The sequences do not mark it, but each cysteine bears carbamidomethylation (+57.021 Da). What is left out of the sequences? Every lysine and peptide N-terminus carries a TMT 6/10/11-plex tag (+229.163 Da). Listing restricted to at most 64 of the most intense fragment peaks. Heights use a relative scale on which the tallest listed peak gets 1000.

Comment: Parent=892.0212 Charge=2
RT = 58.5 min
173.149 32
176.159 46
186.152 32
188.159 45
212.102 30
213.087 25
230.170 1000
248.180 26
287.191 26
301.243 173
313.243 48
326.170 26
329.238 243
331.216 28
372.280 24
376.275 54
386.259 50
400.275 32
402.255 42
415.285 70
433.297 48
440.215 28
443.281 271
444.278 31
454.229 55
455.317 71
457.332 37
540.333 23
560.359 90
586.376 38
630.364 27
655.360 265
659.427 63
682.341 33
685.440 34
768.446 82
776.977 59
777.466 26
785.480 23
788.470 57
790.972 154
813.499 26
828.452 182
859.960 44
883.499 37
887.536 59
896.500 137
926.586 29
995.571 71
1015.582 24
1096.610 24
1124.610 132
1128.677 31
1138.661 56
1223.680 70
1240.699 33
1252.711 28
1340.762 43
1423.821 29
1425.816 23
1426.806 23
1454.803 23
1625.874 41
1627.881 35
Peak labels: 560.359 y3; 659.427 y4; 788.470 y5; 887.536 y6; 1128.677 y8; 1340.762 y10; 1454.803 y11; 329.238 b1; 443.281 b2; 540.333 b3; 655.360 b4; 768.446 b5; 896.500 b6; 995.571 b7; 1124.610 b8; 1223.680 b9; 790.972 b10++; 301.243 a1; 415.285 a2; 1096.610 a8; 883.499 precursor-NH3++; 212.102 internal-NP; 213.087 internal-PD; 326.170 internal-PDL; 440.215 internal-NPDL; 454.229 internal-PDLQ; 455.317 internal-KP; 457.332 internal-VK; 586.376 internal-EVK; 682.341 internal-PDLQVE; 685.440 internal-VEVK; 230.170 intact tag
Top hit: VNPDLQVEVKPS
Chance of being right: 99%
Modifications: only the fixed ones; Chemical formula: C74[13C]8H137N17[15N]2O24; Calculated monoisotopic mass: 1782.0293 Da; Precursor mass error: -0.8 ppm; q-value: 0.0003; Peptide ends: one end was not made by the enzyme; Stretches of unproven order: P11-S12

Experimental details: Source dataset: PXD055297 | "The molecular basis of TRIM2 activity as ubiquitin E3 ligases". The study's record names Homo sapiens and Mus musculus. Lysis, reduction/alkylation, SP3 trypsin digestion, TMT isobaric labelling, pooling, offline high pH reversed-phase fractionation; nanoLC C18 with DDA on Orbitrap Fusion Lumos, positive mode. Protein digestion was performed with trypsin. MS/MS fragmentation: HCD.